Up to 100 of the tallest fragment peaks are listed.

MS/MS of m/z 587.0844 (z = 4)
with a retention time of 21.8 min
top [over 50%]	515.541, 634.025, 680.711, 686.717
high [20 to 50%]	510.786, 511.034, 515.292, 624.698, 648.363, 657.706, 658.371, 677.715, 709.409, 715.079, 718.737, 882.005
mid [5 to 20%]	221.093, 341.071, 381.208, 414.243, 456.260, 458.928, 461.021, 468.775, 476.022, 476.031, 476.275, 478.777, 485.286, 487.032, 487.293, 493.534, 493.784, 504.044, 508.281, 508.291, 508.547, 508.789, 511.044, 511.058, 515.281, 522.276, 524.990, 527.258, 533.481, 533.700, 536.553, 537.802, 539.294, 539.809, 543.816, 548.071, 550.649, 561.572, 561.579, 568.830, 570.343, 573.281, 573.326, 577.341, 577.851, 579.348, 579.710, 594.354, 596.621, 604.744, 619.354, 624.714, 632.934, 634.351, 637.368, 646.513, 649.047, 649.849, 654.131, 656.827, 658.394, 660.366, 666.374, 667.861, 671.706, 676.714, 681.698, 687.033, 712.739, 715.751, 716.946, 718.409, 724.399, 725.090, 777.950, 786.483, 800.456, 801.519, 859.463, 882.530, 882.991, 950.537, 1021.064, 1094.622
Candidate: ALKSRRDTPKYGLIYHASLVG
Assignment confidence: high, 99%
Elemental formula: C106H173N31O29
Intensity explained: 27%
Bond coverage: 11 of 20
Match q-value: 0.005
Observed mass: 2344.308 Da
Identified fragments:
| m/z | ion |
|---|---|
| 414.24 | b7²⁺ |
| 456.26 | b8-NH3²⁺ |
| 515.29 | y10²⁺ |
| 568.83 | b10-NH3²⁺ |
| 577.34 | b10²⁺ |
| 634.03 | b16³⁺ |
| 657.71 | b17³⁺ |
| 686.72 | b18³⁺ |
| 709.41 | y13²⁺ |
| 724.40 | b19³⁺ |
| 800.46 | b14²⁺ |
| 859.46 | y8 |
| 882.01 | b15²⁺ |
| 950.54 | b16²⁺ |
| 1021.06 | b18-NH3²⁺ |

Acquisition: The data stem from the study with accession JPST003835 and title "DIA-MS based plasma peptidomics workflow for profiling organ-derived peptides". Derived from Mus musculus. Sample details: material: liver; extract: endogenous peptide extract. The peptides were not produced by a protease digestion step. The instrument in this experiment was timsTOF HT.